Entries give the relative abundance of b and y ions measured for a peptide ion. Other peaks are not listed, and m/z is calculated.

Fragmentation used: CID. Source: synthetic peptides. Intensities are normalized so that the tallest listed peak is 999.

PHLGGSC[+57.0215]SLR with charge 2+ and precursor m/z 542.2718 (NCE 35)
(175.119 32) y1
(231.627 3) b5^2
(235.119 983) b2
(275.143 5) b6^2
(288.203 12) y2
(340.163 9) y6^2
(348.203 134) b3
(355.158 3) b7^2
(368.674 6) y7^2
(375.235 15) y3
(398.674 19) b8^2
(405.224 36) b4
(425.216 7) y8^2
(455.216 38) b9^2
(462.246 30) b5
(493.745 588) y9^2
(535.266 36) y4
(549.278 1) b6
(622.298 26) y5
(679.319 96) y6
(709.309 17) b7
(736.341 849) y7
(796.341 8) b8
(849.425 999) y8
(909.425 30) b9
(986.484 17) y9

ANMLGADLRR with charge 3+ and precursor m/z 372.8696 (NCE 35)
(166.114 1) y2^2
(175.119 37) y1
(186.087 172) b2
(222.656 191) y3^2
(280.169 10) y4^2
(315.688 20) y5^2
(317.128 82) b3
(344.198 999) y6^2
(400.741 582) y7^2
(430.212 56) b4
(444.304 54) y3
(466.261 625) y8^2
(471.745 14) b9^2
(487.233 10) b5
(523.282 164) y9^2
(558.270 20) b6
(559.331 16) y4
(630.368 14) y5
(673.297 26) b7
(687.390 2) y6

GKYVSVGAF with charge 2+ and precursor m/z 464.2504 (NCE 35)
(166.086 265) y1
(186.124 42) b2
(237.123 59) y2
(268.147 1) b5^2
(294.145 212) y3
(346.192 2) b7^2
(349.187 25) b3
(381.711 35) b8^2
(393.213 316) y4
(448.255 999) b4
(480.245 847) y5
(535.287 301) b5
(579.314 38) y6
(634.356 322) b6
(691.377 55) b7
(742.377 89) y7
(762.414 331) b8
(870.472 1) y8